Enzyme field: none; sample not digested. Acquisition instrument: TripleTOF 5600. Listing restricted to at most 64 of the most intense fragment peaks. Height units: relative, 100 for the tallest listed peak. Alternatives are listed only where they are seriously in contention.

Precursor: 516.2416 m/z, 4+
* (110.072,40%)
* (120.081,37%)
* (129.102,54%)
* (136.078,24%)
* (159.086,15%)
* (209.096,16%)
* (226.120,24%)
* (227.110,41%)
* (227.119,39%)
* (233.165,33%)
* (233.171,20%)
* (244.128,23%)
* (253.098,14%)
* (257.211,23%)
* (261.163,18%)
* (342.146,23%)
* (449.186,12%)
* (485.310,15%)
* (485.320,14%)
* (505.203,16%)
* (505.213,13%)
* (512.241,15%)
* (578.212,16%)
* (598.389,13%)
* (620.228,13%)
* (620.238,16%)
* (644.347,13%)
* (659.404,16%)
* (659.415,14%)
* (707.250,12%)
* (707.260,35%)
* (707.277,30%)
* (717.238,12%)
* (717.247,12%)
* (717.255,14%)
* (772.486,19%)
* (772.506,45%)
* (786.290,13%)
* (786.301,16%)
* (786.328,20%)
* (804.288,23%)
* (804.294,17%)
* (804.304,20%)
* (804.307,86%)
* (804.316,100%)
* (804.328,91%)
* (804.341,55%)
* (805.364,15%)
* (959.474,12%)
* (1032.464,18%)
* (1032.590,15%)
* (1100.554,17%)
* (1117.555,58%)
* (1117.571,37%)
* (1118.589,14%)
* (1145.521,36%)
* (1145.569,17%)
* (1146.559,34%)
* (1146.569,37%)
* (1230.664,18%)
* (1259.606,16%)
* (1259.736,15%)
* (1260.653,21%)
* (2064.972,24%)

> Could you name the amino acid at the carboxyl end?
Alanine, symbol A.

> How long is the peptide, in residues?
Residues: 17.

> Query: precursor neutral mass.
2060.937 Da = 4 × (m/z − 1.00728).

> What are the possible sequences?
DKEETKDWILPSDYDHA (prob. 98%)

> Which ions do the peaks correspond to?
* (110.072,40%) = immonium H
* (120.081,37%) = unknown
* (129.102,54%) = unknown
* (136.078,24%) = immonium Y
* (159.086,15%) = unknown
* (209.096,16%) = unknown
* (226.120,24%) = b2-H2O
* (227.110,41%) = y2
* (227.119,39%) = unknown
* (233.165,33%) = unknown
* (233.171,20%) = unknown
* (244.128,23%) = b2
* (253.098,14%) = unknown
* (257.211,23%) = unknown
* (261.163,18%) = unknown
* (342.146,23%) = y3
* (449.186,12%) = unknown
* (485.310,15%) = unknown
* (485.320,14%) = unknown
* (505.203,16%) = y4
* (505.213,13%) = unknown
* (512.241,15%) = unknown
* (578.212,16%) = internal PSDYD
* (598.389,13%) = unknown
* (620.228,13%) = y5
* (620.238,16%) = unknown
* (644.347,13%) = unknown
* (659.404,16%) = unknown
* (659.415,14%) = unknown
* (707.250,12%) = unknown
* (707.260,35%) = y6
* (707.277,30%) = unknown
* (717.238,12%) = unknown
* (717.247,12%) = unknown
* (717.255,14%) = unknown
* (772.486,19%) = unknown
* (772.506,45%) = unknown
* (786.290,13%) = unknown
* (786.301,16%) = y7-H2O
* (786.328,20%) = unknown
* (804.288,23%) = unknown
* (804.294,17%) = unknown
* (804.304,20%) = unknown
* (804.307,86%) = unknown
* (804.316,100%) = y7
* (804.328,91%) = unknown
* (804.341,55%) = unknown
* (805.364,15%) = unknown
* (959.474,12%) = unknown
* (1032.464,18%) = b8
* (1032.590,15%) = unknown
* (1100.554,17%) = unknown
* (1117.555,58%) = unknown
* (1117.571,37%) = unknown
* (1118.589,14%) = unknown
* (1145.521,36%) = unknown
* (1145.569,17%) = unknown
* (1146.559,34%) = unknown
* (1146.569,37%) = unknown
* (1230.664,18%) = unknown
* (1259.606,16%) = unknown
* (1259.736,15%) = unknown
* (1260.653,21%) = unknown
* (2064.972,24%) = unknown

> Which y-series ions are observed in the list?
y2, y3, y4, y5, y6 and y7.